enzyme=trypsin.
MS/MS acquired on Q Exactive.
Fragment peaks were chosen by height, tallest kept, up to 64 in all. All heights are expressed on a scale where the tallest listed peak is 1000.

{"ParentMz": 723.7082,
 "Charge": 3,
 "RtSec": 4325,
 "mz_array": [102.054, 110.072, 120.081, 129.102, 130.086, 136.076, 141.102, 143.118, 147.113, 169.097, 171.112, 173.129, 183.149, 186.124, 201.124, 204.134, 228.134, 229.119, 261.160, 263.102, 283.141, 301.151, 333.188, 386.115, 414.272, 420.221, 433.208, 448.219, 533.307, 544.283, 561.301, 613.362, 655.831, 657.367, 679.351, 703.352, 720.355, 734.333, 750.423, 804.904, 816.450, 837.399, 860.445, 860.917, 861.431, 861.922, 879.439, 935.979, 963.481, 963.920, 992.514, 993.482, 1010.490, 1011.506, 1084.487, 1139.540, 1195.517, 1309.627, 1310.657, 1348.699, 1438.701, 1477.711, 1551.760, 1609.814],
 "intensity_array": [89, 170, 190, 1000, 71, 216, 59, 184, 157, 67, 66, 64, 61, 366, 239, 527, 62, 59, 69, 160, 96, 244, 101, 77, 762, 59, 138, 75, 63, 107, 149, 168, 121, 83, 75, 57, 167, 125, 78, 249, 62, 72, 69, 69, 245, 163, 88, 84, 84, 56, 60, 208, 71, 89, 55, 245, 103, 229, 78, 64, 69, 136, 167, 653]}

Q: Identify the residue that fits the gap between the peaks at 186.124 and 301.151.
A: The gap equals 115.027 and corresponds to aspartate (D), which has a residue mass of 115.027.

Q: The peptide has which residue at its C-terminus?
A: Lysine, written K.

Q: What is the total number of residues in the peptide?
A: Number of residues: 20.

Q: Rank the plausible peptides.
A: GKDFLGIEGIEEMHAQPLGK (confidence 99%)

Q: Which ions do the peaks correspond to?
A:
102.054 immonium E
110.072 immonium H
120.081 immonium F
129.102 y1-H2O
130.086 y1-NH3
143.118 int LG-CO
147.113 y1
169.097 b2-NH3
171.112 int LG
186.124 b2
204.134 y2
261.160 int FL
263.102 int DF
283.141 b3-H2O
301.151 b3
414.272 y4
420.221 a4
433.208 int DFLG
448.219 b4
533.307 a5
544.283 b5-NH3
561.301 b5
613.362 y6
750.423 y7
804.904 y15++
860.445 b8
993.482 y9-NH3
1010.490 y9
1139.540 y10
1438.701 y13
1551.760 y14

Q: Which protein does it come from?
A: transketolase (CG5103, Q8MZ62), residues 244 to 263 (other genes whose proteins hold it: 1).

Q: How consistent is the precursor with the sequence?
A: Expected m/z 723.7051; deviation +4.2 ppm.

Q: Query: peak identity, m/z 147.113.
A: That's y1 at m/z 147.113, in other words the last residue (K), charge 1+.